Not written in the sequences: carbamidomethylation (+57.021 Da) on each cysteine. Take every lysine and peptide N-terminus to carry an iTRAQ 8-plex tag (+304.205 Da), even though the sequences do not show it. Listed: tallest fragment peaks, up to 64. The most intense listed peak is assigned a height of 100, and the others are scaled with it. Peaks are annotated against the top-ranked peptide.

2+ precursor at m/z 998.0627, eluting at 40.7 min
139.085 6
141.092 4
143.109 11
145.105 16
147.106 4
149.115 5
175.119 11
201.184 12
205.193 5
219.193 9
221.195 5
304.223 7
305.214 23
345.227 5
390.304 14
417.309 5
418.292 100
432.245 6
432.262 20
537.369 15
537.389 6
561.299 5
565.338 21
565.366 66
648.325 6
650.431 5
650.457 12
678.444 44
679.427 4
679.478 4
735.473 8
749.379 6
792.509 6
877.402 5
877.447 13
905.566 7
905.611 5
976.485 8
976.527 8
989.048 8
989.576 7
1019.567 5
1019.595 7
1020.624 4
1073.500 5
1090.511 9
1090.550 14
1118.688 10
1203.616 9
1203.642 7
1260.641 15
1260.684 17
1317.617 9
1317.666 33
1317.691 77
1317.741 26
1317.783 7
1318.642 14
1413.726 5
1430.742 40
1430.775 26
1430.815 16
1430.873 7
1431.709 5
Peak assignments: 418.29 b1, 565.37 b2, 678.44 b3, 1317.67 y13, 1430.78 y14, 305.21 tag ion, 432.26 y4, 1260.64 y12, 537.37 a2, 1090.55 y10, 390.30 a1, 877.45 y8, 650.46 a3, 175.12 y1, 1118.69 b8, 989.05 parent-H2O^2, 735.47 b4, 1203.64 y11, 905.57 b6, 749.38 y7, 648.33 y6, 561.30 y5, 1413.73 y14-NH3, 345.23 y3
Matches:
- LFIGGLNVQTSESGLR: secure, 99%
PTMs: only the fixed ones
Formula: C81[13C]7H147N24[15N]O27
Mass error: +0.3 ppm
Explained intensity: 52%
Bond coverage: 13 of 15
Taxon: Felis catus
Observed mass: 1994.111 Da

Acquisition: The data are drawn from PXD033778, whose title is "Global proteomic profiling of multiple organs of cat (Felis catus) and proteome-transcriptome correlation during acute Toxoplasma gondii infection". The sample originates from Felis catus. Cleavage enzyme: trypsin. Instrument | TripleTOF 5600.